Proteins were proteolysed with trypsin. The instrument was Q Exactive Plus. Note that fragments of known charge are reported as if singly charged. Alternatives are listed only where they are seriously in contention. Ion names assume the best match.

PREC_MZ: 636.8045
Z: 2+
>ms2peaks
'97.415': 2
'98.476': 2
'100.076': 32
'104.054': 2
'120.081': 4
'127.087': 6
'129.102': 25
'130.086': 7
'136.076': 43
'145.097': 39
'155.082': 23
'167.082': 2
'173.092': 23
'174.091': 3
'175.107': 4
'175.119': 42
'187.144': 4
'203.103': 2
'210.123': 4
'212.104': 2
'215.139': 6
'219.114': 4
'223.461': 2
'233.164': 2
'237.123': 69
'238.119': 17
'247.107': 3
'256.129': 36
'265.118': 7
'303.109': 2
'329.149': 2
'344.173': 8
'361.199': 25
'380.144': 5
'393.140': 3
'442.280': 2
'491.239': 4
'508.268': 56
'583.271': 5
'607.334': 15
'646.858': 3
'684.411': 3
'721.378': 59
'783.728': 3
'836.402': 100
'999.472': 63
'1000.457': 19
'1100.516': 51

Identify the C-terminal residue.
It is arginine (R).

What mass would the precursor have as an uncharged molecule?
1271.594 Da, calculated as (m/z − 1.00728) × 2.

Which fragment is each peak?
120.081 is F immonium; 136.076 is Y immonium; 145.097 is a2; 155.082 is b2-H2O; 173.092 is b2; 175.107 is internal TT-CO; 175.119 is y1; 203.103 is internal TT; 237.123 is internal TY-CO; 247.107 is internal TY-H2O; 256.129 is b3-H2O; 265.118 is internal TY; 344.173 is y2-NH3; 361.199 is y2; 380.144 is internal TYD; 393.140 is internal YDN; 491.239 is y3-NH3; 508.268 is y3; 607.334 is y4; 721.378 is y5; 836.402 is y6; 999.472 is y7; 1100.516 is y8

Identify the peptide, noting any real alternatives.
ATTYDNVFWR
Match probability: 0.99

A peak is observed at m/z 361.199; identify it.
Ion y2 is the peak at m/z 361.199: the last 2 residues (WR), charge 1+.